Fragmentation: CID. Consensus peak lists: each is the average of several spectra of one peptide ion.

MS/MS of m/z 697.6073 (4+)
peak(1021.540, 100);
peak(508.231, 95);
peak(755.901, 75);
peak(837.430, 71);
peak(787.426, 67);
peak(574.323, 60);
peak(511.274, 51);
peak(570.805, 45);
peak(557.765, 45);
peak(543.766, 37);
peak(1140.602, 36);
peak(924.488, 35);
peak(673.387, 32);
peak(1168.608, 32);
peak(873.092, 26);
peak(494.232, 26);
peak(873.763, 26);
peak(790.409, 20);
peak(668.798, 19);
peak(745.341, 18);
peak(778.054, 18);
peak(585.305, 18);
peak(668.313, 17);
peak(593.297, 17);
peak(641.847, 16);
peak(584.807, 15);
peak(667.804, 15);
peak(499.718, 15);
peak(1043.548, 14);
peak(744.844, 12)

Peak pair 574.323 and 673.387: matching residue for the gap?
Gap: 99.064 | Match: valine (V) | Residue mass: 99.068

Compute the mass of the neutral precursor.
Taking the proton mass 1.00728 off the m/z and then multiplying by 4 gives 2786.400 Da.

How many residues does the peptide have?
27 residues in total.

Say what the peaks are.
574.323 -> y6, 673.387 -> y7, 787.426 -> y8, 924.488 -> y9, 1021.540 -> y10, 511.274 -> y10²⁺, 1168.608 -> y11, 584.807 -> y11²⁺, 755.901 -> y15²⁺, 837.430 -> y16²⁺, 778.054 -> y22³⁺, 873.092 -> y25³⁺, 593.297 -> b6, 508.231 -> b10²⁺, 557.765 -> b11²⁺, 667.804 -> b13²⁺, 499.718 -> b10-NH3²⁺, 744.844 -> b15-H2O²⁺, 745.341 -> b15-NH3²⁺, 585.305 -> y11²⁺ 13C, 668.313 -> b13²⁺ 13C

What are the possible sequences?
GIDAVHGHNNVYGATIFPHNVGLGATR, probability 0.99

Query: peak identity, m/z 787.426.
The signal at m/z 787.426 is annotated y8: the last 8 residues (NVGLGATR), charge 1+.

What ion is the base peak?
The peak at m/z 1021.540 is y10: the last 10 residues (PHNVGLGATR), charge 1+.